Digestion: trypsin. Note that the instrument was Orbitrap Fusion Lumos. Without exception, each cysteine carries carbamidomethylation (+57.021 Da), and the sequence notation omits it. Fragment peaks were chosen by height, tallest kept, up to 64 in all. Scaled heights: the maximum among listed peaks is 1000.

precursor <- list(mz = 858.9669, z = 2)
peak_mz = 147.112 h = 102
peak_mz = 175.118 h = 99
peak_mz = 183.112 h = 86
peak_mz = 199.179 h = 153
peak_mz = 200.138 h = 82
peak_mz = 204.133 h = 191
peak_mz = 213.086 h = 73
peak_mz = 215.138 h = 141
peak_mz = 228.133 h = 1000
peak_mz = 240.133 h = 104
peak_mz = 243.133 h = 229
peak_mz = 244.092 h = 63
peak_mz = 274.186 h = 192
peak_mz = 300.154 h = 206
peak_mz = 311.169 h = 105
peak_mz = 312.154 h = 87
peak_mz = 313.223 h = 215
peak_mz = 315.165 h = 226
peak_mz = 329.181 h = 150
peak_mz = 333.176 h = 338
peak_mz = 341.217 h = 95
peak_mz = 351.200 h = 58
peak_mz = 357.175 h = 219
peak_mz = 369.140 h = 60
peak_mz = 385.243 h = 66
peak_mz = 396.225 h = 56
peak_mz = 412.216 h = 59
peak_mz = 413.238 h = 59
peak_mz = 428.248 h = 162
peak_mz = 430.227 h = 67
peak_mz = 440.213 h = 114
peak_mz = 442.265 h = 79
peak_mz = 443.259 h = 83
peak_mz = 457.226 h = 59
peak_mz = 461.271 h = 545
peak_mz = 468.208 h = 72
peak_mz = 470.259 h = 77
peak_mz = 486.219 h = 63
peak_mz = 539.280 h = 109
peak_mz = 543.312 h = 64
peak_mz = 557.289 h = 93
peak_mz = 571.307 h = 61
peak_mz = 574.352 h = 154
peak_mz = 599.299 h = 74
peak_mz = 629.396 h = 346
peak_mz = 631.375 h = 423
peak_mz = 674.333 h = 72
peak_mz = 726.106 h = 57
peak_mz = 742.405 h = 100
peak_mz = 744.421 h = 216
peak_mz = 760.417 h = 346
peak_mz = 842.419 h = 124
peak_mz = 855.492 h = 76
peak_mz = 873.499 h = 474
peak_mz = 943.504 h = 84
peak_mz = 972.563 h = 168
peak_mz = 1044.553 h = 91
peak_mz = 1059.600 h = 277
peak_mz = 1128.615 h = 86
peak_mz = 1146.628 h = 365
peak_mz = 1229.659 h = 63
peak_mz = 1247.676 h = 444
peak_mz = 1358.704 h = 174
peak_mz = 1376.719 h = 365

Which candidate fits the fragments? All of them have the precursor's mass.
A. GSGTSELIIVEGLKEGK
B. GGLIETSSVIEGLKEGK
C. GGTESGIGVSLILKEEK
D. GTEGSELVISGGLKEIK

Selected: B, GGLIETSSVIEGLKEGK.

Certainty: very high
Marked peaks: 147.112 = y1 | 204.133 = y2 | 333.176 = y3 | 461.271 = y4 | 574.352 = y5 | 631.375 = y6 | 760.417 = y7 | 873.499 = y8 | 972.563 = y9 | 1059.600 = y10 | 1146.628 = y11 | 1247.676 = y12 | 1376.719 = y13 | 228.133 = b3 | 341.217 = b4 | 470.259 = b5 | 571.307 = b6 | 315.165 = y3-H2O | 443.259 = y4-H2O | 742.405 = y7-H2O | 855.492 = y8-H2O | 428.248 = y8-H2O^2 | 1128.615 = y11-H2O | 1229.659 = y12-H2O | 1358.704 = y13-H2O | 200.138 = a3 | 313.223 = a4 | 442.265 = a5 | 543.312 = a6 | 215.138 = IE-CO internal | 243.133 = IE internal | 300.154 = IEG internal | 413.238 = GLIE internal